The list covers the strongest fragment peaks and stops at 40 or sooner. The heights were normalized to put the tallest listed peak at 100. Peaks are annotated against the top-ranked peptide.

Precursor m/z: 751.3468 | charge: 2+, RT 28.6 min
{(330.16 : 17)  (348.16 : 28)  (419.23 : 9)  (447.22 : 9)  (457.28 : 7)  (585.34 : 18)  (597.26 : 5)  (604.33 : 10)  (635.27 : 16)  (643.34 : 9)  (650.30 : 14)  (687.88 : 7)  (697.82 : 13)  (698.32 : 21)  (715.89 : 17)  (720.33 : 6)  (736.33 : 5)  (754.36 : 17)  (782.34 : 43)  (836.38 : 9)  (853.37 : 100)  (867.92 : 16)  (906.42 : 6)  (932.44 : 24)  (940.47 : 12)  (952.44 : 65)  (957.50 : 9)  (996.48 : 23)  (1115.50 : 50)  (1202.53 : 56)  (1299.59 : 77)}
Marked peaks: y5 = 635.27; y6 +F = 782.34; y7 +A = 853.37; y8 +V = 952.44; y9 +Y = 1115.50; y10 +S = 1202.53; y11 +P = 1299.59; y11^2+ = 650.30; internal-VAFT = 419.23
Possible identities:
1. TTPSYVAFTDS(fo)ER: low
2. TTPSYVAFT(fo)DSER: low
Positional isomers that this scan does not fully resolve.

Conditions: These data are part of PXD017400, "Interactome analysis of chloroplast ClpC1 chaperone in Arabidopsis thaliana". Source organism: Arabidopsis thaliana. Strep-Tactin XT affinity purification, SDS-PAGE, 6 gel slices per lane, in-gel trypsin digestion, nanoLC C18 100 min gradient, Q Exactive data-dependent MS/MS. The sample: material: rosette leaf, StrepTactin affinity eluate. Proteolytic enzyme: trypsin. Acquisition instrument: Q Exactive.